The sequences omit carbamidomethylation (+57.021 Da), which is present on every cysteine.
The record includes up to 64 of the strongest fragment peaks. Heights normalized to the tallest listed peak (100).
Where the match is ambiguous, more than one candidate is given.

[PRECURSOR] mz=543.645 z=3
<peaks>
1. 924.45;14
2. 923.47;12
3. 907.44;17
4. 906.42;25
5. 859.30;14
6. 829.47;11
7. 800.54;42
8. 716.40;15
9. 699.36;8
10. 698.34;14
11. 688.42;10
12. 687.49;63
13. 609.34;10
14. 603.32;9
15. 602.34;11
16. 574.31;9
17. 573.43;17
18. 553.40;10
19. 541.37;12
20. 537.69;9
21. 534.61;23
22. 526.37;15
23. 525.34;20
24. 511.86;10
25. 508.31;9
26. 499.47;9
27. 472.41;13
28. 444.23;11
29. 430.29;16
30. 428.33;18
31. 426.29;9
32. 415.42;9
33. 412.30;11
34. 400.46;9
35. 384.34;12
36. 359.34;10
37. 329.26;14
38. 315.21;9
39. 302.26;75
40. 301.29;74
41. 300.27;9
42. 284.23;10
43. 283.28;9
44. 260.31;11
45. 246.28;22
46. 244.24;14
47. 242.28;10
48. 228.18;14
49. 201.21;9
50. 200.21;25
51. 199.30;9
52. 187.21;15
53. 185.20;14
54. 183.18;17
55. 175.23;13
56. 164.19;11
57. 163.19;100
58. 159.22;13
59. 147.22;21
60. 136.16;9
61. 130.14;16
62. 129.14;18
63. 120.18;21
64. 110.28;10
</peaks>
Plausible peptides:
1. AQTTAENIINTLVIK 99%
Molecular formula: C71H125N19O24
Theoretical neutral mass: 1627.9145 Da
Share of listed intensity explained: 35%
Observed mass: 1627.913 Da
Stretches of unproven order: A1-Q2, T4-E6
Fragment ions: 301.29 [b3]; 687.49 [y6]; 800.54 [y7]; 200.21 [b2]; 147.22 [y1]; 129.14 [y1-H2O]; 573.43 [y5]; 183.18 [b2-NH3]; 716.40 [b7]; 698.34 [b7-H2O]; 472.41 [y4]; 260.31 [y2]; 602.34 [b6]; 829.47 [b8]; 359.34 [y3]; 688.42 [y6 isotope]; 242.28 [y2-H2O]; 284.23 [b3-NH3]; 415.42 [b8++]

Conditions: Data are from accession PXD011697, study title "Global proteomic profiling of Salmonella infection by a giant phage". The sample is from Salmonella phage SPN3US. Conditions of this sample: material: cells; medium: M9CA medium with glucose. Enzyme: trypsin. Which instrument? Orbitrap Fusion Lumos. Fragment m/z values are accurate only to about 0.5.